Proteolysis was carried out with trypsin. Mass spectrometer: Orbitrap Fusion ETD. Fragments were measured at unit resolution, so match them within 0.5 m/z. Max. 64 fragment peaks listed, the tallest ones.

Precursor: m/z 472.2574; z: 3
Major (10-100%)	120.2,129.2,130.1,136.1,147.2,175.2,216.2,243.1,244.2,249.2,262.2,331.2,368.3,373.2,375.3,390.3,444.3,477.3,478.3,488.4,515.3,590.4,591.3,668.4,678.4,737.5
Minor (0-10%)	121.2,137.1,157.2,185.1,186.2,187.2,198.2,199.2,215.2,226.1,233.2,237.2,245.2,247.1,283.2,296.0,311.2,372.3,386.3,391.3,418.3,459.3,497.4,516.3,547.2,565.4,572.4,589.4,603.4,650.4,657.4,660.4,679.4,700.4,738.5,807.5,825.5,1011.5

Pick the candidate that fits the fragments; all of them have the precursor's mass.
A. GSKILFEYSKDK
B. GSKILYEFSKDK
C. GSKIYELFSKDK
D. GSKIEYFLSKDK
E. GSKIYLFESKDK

It's D: GSKIEYFLSKDK. Counting the matched b and y ions gives 8 for A, 9 for B, 10 for C, 12 for D and 9 for E.

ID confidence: firm
Marked peaks:
120.2,immonium F
129.2,y1-18
136.1,immonium Y
147.2,y1
244.2,y2-18
262.2,y2
368.3,b4-18
372.3,y3-18
373.2,y3-17
386.3,b4
390.3,y3
459.3,y4-18
477.3,y4
478.3,y4 M+1
497.4,b5-18
515.3,b5 or y8^2
590.4,y5
591.3,y5 M+1
660.4,b6-18
678.4,b6
737.5,y6
738.5,y6 M+1
807.5,b7-18
825.5,b7
1011.5,y8-18